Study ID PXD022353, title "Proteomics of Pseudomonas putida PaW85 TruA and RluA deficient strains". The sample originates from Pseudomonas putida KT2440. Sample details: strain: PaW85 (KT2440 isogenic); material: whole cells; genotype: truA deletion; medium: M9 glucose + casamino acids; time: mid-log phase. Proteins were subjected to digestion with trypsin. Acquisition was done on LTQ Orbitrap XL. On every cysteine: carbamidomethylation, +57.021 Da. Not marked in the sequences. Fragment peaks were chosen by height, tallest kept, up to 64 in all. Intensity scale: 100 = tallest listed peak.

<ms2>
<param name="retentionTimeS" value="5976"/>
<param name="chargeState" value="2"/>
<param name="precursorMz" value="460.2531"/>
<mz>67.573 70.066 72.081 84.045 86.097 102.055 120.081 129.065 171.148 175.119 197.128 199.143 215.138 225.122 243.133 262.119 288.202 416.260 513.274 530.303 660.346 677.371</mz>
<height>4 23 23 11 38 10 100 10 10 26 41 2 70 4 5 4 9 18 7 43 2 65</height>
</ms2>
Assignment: EIFNQIR (50%) / EIFNQLR (50%)
These differ only by I and L, which have the same mass.
Neutral mass: 918.492 Da
Ion assignments (best match): y1 (175.12), y2 (288.20), y3 (416.26), y4 (530.30), y5 (677.37), b2 (243.13), y4-NH3 (513.27), y5-NH3 (660.35), b2-H2O (225.12), a1 (102.06), a2 (215.14), internal FN (262.12), imm E-H2O (84.05), imm L/I (86.10), imm F (120.08)